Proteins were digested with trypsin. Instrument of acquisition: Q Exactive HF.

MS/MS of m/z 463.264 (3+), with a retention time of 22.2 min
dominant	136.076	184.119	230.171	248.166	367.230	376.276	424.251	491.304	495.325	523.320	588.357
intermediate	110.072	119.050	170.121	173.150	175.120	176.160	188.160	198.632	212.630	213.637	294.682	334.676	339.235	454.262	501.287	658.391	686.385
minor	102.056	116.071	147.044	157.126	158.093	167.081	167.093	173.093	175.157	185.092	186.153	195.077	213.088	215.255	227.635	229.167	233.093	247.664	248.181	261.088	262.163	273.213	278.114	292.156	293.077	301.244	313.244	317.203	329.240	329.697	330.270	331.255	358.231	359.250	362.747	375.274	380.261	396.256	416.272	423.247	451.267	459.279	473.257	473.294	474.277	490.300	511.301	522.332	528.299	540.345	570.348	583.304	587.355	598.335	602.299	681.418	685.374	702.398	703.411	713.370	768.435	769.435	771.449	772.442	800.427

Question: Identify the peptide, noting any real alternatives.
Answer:
1. [TMT6plex]-HGVYNPN[Deamidated]K[TMT6plex] (prob. 99%)

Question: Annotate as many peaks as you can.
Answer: {"y1": 376.276, "y2": 491.304, "y3": 588.357, "y3++": 294.682, "y4": 702.398, "b1": 367.230, "b1++": 184.119, "b2": 424.251, "b2++": 212.630, "b3": 523.320, "b3++": 262.163, "b4": 686.385, "b5": 800.427, "y1-NH3": 359.250, "y2-H2O": 473.294, "y2-NH3": 474.277, "y3-H2O": 570.348, "y4-NH3": 685.374, "a1": 339.235, "a2": 396.256, "a3": 495.325, "a4": 658.391, "int. PN[Deamidated]-CO": 185.092, "int. PN[Deamidated]": 213.088, "int. YN": 278.114, "imm H": 110.072, "imm Y": 136.076, "intact tag": 230.171}

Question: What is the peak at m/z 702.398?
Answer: m/z 702.398 represents y4, namely the last 4 residues (NPNK), charge 1+.

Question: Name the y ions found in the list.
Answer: y1, y2, y3 and y4.

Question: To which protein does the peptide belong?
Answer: Malate dehydrogenase, mitochondrial (Mdh2, P08249), residues 158 to 165.